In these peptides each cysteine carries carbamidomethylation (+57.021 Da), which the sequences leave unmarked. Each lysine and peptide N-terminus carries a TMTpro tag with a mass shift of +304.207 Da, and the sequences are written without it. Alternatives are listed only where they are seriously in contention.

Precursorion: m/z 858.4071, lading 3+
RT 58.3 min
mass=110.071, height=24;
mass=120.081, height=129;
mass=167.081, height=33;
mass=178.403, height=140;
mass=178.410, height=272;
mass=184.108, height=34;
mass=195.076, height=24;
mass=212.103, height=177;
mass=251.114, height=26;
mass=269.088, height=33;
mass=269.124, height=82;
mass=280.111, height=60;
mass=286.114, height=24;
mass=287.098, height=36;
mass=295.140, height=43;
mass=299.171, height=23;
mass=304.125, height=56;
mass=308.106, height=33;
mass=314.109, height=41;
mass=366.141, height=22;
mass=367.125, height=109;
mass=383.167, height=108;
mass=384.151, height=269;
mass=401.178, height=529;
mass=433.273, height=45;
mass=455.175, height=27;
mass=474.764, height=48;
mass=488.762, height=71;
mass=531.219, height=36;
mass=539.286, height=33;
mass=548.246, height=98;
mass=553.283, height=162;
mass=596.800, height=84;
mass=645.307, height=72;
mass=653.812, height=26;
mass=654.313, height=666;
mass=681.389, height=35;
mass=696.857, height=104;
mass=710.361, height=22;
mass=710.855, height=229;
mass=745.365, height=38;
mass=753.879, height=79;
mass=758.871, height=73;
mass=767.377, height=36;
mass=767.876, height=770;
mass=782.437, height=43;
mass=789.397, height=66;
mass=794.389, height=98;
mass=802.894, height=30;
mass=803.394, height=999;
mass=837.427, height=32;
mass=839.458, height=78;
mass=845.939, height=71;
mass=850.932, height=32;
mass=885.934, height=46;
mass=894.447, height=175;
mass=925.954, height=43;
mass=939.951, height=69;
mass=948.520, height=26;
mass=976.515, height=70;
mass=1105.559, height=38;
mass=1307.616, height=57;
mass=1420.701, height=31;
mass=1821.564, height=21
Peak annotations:
m/z 304.13: y3
m/z 401.18: y4
m/z 548.25: y5
m/z 433.27: b1
m/z 681.39: b3
m/z 782.44: b4
m/z 839.46: b5
m/z 976.52: b6
m/z 488.76: b6^2
m/z 1105.56: b7
m/z 553.28: b7^2
m/z 596.80: b8^2
m/z 1307.62: b9
m/z 654.31: b9^2
m/z 1420.70: b10
m/z 710.86: b10^2
m/z 767.88: b11^2
m/z 803.39: b12^2
m/z 939.95: b14^2
m/z 286.11: y3-H2O
m/z 287.10: y3-NH3
m/z 383.17: y4-H2O
m/z 384.15: y4-NH3
m/z 531.22: y5-NH3
m/z 645.31: b9-H2O^2
m/z 758.87: b11-H2O^2
m/z 794.39: b12-H2O^2
m/z 850.93: b13-H2O^2
m/z 948.52: a6
m/z 184.11: int PN-CO
m/z 212.10: int PN
m/z 269.12: int PNG
m/z 280.11: int CF-CO
m/z 299.17: int INA
m/z 308.11: int CF
m/z 455.18: int CFF
m/z 110.07: imm. H
m/z 120.08: imm. F
Putative peptide: QTFTGHESDINAICFFPNGN
Match confidence: 99%
Mods: only the fixed ones; Precursor mass error: +0.7 ppm; Explained intensity: 77%; Bonds covered: 15 of 19

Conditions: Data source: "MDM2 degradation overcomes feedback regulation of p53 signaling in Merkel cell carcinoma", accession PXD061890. Species sampled: Homo sapiens. Enzyme: trypsin. The spectra come from Orbitrap Fusion Lumos, and fragmentation was by HCD.